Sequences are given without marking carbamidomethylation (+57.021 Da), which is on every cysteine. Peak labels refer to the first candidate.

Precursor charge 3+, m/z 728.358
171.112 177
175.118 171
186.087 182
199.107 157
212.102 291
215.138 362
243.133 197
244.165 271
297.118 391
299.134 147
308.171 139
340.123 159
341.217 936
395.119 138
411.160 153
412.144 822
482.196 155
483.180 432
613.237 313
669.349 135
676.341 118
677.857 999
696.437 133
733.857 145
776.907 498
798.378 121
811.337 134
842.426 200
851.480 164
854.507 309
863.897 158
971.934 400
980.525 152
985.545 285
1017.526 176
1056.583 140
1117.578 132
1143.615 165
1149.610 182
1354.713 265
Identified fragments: 171.11 y3(2+) | 186.09 b2 | 199.11 int PT | 212.10 int PN | 244.17 y2 | 297.12 b3-NH3 | 299.13 int PNS | 341.22 y3 | 411.16 b4-H2O | 412.14 b4-NH3 | 482.20 b5-H2O | 483.18 b5-NH3 | 613.24 b6-H2O | 669.35 y13-NH3(2+) | 677.86 y13(2+) | 696.44 y6 | 776.91 y15(2+) | 811.34 b8-H2O | 842.43 y16(2+) | 854.51 y8 | 985.55 y9 | 1056.58 y10 | 1143.62 y11 | 1354.71 y13
Putative peptide: QGQDAMPTPNSAMSALNKPPK (prob. 0.99)
Modified residues: none
Formula: C91H151N27O31S2
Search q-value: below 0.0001
Species: Sparus aurata
Residues whose order the peaks leave open: Q1-G2, Q3-A5, P7-T8, P9-N10, S14-A15, L16-K18, P20-K21

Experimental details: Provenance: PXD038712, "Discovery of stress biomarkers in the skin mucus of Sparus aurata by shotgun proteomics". Sample from Sparus aurata. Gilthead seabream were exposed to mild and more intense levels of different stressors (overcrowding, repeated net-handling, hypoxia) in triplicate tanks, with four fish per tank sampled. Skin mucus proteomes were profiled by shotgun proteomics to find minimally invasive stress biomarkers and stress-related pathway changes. Recorded for this sample: material: skin mucus; treatment: hypoxia. Digest: trypsin. The mass spectrometer was Q Exactive.